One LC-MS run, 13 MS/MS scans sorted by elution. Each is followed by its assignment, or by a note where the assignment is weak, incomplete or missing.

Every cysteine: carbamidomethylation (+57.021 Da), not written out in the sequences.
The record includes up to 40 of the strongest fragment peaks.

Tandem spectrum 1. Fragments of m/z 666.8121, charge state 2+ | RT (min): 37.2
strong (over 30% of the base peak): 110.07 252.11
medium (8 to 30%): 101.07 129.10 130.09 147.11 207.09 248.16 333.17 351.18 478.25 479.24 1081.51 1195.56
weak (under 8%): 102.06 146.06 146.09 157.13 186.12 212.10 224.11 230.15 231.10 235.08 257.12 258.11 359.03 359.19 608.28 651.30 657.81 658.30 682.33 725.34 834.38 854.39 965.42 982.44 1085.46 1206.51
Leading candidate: no confident match

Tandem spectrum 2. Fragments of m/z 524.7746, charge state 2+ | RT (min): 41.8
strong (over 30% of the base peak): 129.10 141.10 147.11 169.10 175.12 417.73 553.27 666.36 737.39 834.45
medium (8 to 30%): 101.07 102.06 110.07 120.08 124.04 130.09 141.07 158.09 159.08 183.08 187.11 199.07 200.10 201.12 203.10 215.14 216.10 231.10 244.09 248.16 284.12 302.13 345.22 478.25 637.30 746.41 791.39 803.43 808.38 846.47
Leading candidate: VDPAISQYR - 95%
Peaks accounted for: {"imm(Q)": 101.07, "y1-NH3": 158.09, "y1": 175.12, "a2": 187.11, "DPA internal": 284.12, "y7(2+)": 417.73, "y4": 553.27, "y5": 666.36, "y6": 737.39, "y7": 834.45}

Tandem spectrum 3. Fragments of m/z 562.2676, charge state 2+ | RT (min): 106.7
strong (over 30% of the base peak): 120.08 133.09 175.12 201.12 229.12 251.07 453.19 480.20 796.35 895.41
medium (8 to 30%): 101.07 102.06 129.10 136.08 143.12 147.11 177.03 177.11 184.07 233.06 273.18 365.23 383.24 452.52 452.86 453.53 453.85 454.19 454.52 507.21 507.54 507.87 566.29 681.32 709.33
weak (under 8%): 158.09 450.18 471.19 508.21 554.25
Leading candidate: DLVDDYLDR - 95%
Peaks accounted for: {"imm(Y)": 136.08, "y1-NH3": 158.09, "y1": 175.12, "a2": 201.12, "b2": 229.12, "DDYL internal": 507.21, "y4": 566.29, "y5": 681.32, "y6": 796.35, "y7": 895.41}

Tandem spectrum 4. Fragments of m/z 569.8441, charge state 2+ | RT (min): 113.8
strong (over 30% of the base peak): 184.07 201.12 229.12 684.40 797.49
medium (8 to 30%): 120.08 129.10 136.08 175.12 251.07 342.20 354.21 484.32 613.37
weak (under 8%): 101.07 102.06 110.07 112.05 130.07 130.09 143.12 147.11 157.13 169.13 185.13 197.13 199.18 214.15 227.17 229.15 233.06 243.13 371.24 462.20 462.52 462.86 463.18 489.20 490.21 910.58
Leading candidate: DLIIAELPVR - 99%
Peaks accounted for: {"imm(E)": 102.06, "IA-CO internal": 157.13, "PV-CO internal": 169.13, "y1": 175.12, "IA internal": 185.13, "PV internal": 197.13, "LI-CO internal": 199.18, "a2": 201.12, "LI internal": 227.17, "b2": 229.12, "EL internal": 243.13, "b3": 342.20, "y3-NH3": 354.21, "y3": 371.24, "y4": 484.32, "y5": 613.37, "y6": 684.40, "y7": 797.49, "y8": 910.58}

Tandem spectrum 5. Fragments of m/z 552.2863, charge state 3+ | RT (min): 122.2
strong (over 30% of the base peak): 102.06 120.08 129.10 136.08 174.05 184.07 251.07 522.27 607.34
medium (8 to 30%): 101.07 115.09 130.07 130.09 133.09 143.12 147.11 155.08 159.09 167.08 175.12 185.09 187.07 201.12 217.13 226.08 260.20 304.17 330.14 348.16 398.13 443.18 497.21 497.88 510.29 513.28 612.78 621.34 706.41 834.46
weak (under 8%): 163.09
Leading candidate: no reliable match

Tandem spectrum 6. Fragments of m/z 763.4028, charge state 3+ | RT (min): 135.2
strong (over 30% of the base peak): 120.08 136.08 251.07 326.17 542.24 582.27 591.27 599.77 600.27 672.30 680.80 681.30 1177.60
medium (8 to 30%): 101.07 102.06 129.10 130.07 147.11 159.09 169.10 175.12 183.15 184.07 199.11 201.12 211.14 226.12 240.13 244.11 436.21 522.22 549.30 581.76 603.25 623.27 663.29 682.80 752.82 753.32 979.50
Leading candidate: GWVTSIAAPLDPTSETLLSSSR - 65%; or something unlisted - 35%
Peaks accounted for: {"imm(E)": 102.06, "imm(W)": 159.09, "y1": 175.12, "b2": 244.11, "y4": 436.21, "y5": 549.30, "y9": 979.50, "y11": 1177.60}

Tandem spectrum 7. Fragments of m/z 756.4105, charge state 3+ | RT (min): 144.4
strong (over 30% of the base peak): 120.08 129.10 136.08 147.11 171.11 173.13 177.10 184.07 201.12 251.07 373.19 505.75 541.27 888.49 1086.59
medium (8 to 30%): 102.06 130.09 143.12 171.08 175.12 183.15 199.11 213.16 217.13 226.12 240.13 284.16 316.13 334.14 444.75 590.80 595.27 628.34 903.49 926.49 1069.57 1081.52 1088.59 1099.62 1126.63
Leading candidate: APQQTAAAAAEAVLAATTAAAGAAAK - 60%; or something unlisted - 40%
Peaks accounted for: {"imm(E)": 102.06, "y1-H2O": 129.10, "y1-NH3": 130.09, "y1": 147.11, "y2-NH3": 201.12, "y11": 903.49, "b12": 1081.52}

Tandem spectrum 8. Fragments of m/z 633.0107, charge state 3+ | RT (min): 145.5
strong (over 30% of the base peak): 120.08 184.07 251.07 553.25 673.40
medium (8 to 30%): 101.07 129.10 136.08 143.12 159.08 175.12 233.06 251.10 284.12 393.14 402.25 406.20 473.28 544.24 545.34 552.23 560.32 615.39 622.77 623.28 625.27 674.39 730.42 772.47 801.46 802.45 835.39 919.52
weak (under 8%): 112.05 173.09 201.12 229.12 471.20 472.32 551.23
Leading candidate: ATPADALQNTLAGLSAAVGR - 90%
Peaks accounted for: {"imm(Q)": 101.07, "b2": 173.09, "y1": 175.12, "y4": 402.25, "y5": 473.28, "y6": 560.32, "y7": 673.40, "y8": 730.42, "y9": 801.46}

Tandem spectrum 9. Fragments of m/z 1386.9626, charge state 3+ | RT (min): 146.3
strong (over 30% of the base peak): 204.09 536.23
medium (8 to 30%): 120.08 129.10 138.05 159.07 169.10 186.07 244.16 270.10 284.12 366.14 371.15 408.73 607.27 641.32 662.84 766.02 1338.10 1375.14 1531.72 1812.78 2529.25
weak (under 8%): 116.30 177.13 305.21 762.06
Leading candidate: unassigned

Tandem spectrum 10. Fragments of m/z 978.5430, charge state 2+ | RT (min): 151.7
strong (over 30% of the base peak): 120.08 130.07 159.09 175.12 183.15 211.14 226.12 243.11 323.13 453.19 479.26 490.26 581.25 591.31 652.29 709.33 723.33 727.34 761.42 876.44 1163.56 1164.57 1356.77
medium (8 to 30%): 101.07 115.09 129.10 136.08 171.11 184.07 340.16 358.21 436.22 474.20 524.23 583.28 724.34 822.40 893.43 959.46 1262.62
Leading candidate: QNPLFPESLINSISVAVK - 60%; or something unlisted - 40%
Peaks accounted for: {"a1": 101.07, "imm(F)": 120.08, "y1-H2O": 129.10, "b2": 243.11, "b3-NH3": 323.13, "b3": 340.16, "b4-NH3": 436.22, "b5-NH3": 583.28, "y13": 1356.77}

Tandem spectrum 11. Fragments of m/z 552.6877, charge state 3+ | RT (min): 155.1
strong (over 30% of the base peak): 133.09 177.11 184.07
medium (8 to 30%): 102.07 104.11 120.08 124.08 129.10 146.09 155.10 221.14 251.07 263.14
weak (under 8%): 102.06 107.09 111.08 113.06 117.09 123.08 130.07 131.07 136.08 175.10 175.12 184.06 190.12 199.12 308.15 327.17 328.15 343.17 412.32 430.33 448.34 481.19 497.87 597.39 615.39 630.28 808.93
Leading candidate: not identified

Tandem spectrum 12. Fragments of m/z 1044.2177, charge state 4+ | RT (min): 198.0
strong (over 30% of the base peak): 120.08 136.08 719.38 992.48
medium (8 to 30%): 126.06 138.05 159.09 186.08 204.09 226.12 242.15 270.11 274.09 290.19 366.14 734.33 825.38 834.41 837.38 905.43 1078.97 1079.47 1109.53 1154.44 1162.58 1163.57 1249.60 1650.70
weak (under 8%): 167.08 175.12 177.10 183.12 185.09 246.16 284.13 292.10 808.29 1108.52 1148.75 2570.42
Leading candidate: no confident match

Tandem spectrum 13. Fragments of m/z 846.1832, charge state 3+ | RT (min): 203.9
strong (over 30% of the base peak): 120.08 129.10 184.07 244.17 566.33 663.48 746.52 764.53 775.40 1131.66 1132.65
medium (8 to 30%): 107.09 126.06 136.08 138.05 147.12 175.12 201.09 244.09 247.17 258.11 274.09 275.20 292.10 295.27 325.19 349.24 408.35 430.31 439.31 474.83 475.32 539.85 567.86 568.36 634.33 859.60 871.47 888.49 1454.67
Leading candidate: no confident match

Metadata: Sample organism: Chlorella vulgaris. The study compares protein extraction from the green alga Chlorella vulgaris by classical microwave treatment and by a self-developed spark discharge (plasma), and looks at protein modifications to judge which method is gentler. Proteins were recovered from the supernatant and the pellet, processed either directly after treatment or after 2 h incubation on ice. The sample: material: whole cells; treatment: spark discharge; extract: pellet; time: directly processed. The digesting enzyme was trypsin. Fragmentation: HCD; instrument: Q Exactive.